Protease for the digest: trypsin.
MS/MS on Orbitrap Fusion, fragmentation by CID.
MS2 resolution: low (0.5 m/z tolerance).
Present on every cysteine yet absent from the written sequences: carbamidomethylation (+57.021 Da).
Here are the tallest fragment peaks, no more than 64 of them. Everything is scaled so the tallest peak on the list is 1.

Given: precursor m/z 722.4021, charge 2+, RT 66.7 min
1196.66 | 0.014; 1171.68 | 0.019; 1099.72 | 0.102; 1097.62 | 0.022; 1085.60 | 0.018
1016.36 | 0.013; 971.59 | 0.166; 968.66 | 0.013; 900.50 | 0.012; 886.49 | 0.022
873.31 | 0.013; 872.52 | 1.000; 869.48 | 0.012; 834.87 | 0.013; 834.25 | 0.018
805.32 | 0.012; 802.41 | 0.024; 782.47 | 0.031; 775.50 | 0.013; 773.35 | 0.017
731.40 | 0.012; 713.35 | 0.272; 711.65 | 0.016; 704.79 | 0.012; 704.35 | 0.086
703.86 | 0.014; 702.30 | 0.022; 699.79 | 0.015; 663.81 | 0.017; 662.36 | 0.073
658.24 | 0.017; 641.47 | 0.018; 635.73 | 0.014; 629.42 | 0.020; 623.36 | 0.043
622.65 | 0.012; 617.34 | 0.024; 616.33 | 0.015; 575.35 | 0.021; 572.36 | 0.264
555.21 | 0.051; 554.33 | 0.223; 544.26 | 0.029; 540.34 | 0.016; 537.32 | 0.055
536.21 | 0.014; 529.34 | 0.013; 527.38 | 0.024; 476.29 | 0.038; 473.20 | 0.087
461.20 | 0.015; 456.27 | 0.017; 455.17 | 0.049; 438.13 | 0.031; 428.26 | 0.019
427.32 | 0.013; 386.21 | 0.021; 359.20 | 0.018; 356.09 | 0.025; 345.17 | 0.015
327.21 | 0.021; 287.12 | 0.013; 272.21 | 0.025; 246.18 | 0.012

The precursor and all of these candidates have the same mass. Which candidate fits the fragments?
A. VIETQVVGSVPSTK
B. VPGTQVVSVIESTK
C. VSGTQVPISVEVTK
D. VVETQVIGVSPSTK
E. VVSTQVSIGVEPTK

VSGTQVPISVEVTK, option C. A count of matched b and y ions gives 3 for A, 1 for B, 16 for C, 2 for D and 5 for E.

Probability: 99%
Peak assignments: 872.52 [y8]; 713.35 [prec-H2O²⁺]; 572.36 [b6]; 554.33 [b6-H2O]; 971.59 [y9]; 1099.72 [y10]; 473.20 [b5]; 662.36 [y6]; 455.17 [b5-H2O]; 476.29 [y4]; 782.47 [b8]; 544.26 [a6]; 1097.62 [b11]; 575.35 [y5]; 327.21 [b4-H2O]